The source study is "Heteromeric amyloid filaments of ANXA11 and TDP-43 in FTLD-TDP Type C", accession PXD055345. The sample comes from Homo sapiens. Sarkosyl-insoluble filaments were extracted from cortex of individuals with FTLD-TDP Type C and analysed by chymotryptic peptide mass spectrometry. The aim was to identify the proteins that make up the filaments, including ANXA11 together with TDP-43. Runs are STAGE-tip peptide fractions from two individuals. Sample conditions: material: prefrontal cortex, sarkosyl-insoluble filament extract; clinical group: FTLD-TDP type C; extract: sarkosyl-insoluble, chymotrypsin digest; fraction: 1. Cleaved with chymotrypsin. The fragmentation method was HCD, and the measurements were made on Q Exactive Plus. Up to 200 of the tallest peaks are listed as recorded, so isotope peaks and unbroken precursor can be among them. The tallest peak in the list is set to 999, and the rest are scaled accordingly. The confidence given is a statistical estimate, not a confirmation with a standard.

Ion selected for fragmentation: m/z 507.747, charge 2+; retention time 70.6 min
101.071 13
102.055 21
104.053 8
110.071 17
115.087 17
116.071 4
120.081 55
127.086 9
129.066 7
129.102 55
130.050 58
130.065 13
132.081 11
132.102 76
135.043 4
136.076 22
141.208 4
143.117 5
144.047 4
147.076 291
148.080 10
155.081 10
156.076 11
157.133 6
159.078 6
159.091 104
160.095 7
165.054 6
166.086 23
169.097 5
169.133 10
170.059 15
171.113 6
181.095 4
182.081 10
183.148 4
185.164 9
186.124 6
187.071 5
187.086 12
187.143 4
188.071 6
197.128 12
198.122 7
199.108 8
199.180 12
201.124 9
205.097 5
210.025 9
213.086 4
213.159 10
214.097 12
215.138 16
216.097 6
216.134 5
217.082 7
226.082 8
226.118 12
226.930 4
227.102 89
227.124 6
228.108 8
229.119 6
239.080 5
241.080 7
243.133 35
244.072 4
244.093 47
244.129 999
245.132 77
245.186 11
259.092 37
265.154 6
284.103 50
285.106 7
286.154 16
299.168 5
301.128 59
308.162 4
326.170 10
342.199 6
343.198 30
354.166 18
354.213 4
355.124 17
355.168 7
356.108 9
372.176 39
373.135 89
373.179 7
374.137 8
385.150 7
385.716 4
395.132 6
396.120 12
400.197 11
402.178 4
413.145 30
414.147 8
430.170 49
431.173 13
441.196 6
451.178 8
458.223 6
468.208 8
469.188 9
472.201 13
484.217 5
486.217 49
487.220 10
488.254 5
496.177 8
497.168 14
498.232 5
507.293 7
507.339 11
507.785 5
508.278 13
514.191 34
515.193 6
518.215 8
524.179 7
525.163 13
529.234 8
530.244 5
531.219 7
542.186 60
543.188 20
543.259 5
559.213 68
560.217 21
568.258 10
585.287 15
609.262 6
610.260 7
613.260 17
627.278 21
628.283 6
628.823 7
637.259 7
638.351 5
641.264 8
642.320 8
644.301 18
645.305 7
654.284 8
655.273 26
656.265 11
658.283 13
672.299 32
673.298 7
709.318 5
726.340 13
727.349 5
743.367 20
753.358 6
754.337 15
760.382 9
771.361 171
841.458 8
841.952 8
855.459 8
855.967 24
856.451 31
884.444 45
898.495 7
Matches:
1) WNEEIVPQ | 99%
Modifications: none | Cleavages seen: 6 of 7 | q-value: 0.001 | Cleavage: one end was not made by the enzyme | Order taken from the database: W1-N2
Identified fragments: imm(Q) (101.071), imm(E) (102.055), y1-H2O+ (129.066), y1-NH3+ (130.050), y1+ (147.076), y1+ isotope (148.080), imm(W) (159.091), imm(W) isotope (160.095), internal VP-CO (169.133), internal IV-CO (185.164), internal VP (197.128), internal IV (213.159), internal EI-CO (215.138), internal NE-CO (216.097), internal NE-H2O (226.082), y2-H2O+ (226.118), y2-NH3+ (227.102), y2-NH3+ isotope (228.108), internal EE-H2O (241.080), internal EI (243.133), internal NE (244.093), y2+ (244.129), y2+ isotope (245.132), internal EE (259.092), b2-NH3+ (284.103), b2-NH3+ isotope (285.106), b2+ (301.128), y3-NH3+ (326.170), internal EIV (342.199), y3+ (343.198), internal EEI-H2O (354.166), internal NEE-H2O (355.124), internal EEI-H2O isotope (355.168), internal EEI (372.176), internal NEE (373.135), internal EEI isotope (373.179), internal NEE isotope (374.137), a3+ (402.178), b3-NH3+ (413.145), b3-NH3+ isotope (414.147), b3+ (430.170), b3+ isotope (431.173), internal NEEI (486.217), internal NEEI isotope (487.220), a4+ (531.219), b4-NH3+ (542.186), b4-NH3+ isotope (543.188), b4+ (559.213), b4+ isotope (560.217), a5+ (644.301), a5+ isotope (645.305), b5-H2O+ (654.284), b5-NH3+ (655.273), b5+ (672.299), b5+ isotope (673.298), a6+ (743.367), b6-H2O+ (753.358), b6-NH3+ (754.337), b6+ (771.361)